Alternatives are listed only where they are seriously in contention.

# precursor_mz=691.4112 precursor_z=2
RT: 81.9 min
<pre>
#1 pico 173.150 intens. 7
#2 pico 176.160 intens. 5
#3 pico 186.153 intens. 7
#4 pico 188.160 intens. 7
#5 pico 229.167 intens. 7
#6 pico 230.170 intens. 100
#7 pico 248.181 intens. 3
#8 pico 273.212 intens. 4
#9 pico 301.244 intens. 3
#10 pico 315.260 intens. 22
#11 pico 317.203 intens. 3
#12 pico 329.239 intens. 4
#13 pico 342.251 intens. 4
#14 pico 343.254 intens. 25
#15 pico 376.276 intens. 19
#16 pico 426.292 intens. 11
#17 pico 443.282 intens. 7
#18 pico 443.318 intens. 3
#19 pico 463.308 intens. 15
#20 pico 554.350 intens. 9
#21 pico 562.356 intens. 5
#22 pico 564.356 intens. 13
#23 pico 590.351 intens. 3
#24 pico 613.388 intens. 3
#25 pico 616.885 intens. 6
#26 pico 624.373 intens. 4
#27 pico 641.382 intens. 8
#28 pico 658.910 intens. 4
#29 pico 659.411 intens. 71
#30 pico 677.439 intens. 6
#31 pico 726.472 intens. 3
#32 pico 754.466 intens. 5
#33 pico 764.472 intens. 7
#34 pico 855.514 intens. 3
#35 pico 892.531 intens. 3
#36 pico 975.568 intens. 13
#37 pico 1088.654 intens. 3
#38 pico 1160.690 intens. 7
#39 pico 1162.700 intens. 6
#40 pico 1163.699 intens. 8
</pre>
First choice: (tmt)-LM(ox)QSLTSK(tmt) (99%)
Modified residues: a TMT 6/10/11-plex tag on the N-terminus, oxidation on M2 and a TMT 6/10/11-plex tag on K8
Formula: C54[13C]8H110N12[15N]2O18S
Matched intensity: 74%
Bonds covered: 7 of 7
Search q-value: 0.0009
Stretches of unproven order: none
Fragment annotation:
tag ion: 230.170
a1: 315.260
b1: 343.254
y1: 376.276
b2-CH4SO: 426.292
y2: 463.308
b3-CH4SO: 554.350
y3: 564.356
a3: 590.351
b4-CH4SO: 641.382
p-CH4SO++: 659.411
y4: 677.439
b5-CH4SO: 754.466
y5: 764.472
b6-CH4SO: 855.514
y6: 892.531
y7-CH4SO: 975.568

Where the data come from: Species of origin: Emiliania huxleyi. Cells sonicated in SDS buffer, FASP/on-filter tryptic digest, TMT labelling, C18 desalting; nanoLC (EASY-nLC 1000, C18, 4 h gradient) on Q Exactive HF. Protease for the digest: trypsin. Run on Q Exactive HF, fragmented with HCD.